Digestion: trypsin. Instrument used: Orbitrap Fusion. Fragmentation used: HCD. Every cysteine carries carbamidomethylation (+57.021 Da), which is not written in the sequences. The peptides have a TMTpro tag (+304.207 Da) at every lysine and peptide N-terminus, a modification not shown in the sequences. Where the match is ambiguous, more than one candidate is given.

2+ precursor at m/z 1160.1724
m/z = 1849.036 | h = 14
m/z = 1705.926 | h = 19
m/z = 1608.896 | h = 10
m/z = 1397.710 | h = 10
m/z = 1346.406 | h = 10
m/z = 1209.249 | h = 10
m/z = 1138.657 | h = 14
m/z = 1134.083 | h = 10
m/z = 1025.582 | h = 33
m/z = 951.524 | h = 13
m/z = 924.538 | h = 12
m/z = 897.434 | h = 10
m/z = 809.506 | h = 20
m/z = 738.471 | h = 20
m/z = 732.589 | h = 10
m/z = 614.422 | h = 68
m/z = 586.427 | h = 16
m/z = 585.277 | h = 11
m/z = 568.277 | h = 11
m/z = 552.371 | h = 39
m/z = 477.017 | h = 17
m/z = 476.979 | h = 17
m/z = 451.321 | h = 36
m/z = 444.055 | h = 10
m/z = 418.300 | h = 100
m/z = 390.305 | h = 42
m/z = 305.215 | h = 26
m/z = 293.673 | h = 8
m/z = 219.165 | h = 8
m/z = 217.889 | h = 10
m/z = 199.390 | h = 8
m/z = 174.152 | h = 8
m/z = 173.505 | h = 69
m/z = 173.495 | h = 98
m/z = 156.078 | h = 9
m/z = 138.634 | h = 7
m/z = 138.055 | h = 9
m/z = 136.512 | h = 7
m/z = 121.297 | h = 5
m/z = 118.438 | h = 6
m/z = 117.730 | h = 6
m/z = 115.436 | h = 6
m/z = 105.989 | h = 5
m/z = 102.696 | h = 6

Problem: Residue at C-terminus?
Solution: Lysine, i.e. K.

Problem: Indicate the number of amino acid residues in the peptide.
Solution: A total of 16 residues.

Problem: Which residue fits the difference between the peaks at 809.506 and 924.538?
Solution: They sit 115.032 apart, and that matches aspartate (D) (residue mass 115.027).

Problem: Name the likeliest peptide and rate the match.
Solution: LPVPQNEVITDASVTK 0.99

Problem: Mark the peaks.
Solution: 305.215 [whole tag], 390.305 [a1], 418.300 [b1], 451.321 [y1], 552.371 [y2], 568.277 [int. PQNEV], 586.427 [a3], 614.422 [b3], 738.471 [y4], 809.506 [y5], 924.538 [y6], 951.524 [y15^2], 1025.582 [y7], 1138.657 [y8], 1608.896 [y12], 1705.926 [y13]